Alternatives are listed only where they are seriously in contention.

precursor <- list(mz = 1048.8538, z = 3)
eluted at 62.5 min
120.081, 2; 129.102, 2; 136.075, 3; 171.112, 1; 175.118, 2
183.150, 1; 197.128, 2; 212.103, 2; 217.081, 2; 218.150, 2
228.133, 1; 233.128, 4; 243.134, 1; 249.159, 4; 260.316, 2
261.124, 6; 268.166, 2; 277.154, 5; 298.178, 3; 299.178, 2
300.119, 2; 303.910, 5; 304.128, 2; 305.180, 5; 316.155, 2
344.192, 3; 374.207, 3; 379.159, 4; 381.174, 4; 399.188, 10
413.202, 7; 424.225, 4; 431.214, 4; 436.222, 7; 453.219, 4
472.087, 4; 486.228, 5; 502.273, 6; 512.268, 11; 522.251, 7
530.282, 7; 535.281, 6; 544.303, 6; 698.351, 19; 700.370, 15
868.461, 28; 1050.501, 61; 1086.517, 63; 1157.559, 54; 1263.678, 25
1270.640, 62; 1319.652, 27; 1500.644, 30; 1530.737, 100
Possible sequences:
  VDTTILGVDPTTASENPYIASMGIYVMSAK (prob. 0.90)
Modifications: none
Formula: C138H222N32O47S2
Explained intensity: 49%
Backbone bonds with an ion: 11 of 29
Protein match: glucose-1-phosphate adenylyltransferase (PPAR00522_LOCUS19355, A0A7S0VIW4)
Observed mass: 3143.540 Da
What each peak is: y2 at 218.15; y3 at 305.18; y4 at 436.22; y5 at 535.28; y6 at 698.35; y8 at 868.46; y10 at 1086.52; y11 at 1157.56; y12 at 1270.64; b3 at 316.16; b5 at 530.28; y1-18 at 129.10; b4-18 at 399.19; b5-18 at 512.27; LG internal at 171.11; NP internal at 212.10; DT internal at 217.08; PY-28 internal at 233.13; YI-28 internal at 249.16; PY internal at 261.12; YI internal at 277.15; PYI internal at 374.21; VDPT internal at 413.20; DTTI internal at 431.21; immonium Y at 136.08

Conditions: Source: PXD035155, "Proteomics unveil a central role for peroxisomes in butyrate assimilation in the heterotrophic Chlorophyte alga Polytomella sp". The origin of the sample is Polytomella sp. SAG 198.80. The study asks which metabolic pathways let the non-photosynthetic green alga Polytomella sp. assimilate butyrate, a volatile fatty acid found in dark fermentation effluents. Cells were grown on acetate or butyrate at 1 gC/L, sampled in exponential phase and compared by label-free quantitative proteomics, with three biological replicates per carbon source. Sample conditions: strain: SAG 198.80; material: cells; medium: HAP medium with acetate (1 gC/L); time: exponential growth phase. Proteolysis was carried out with trypsin. Instrument = Q Exactive HF.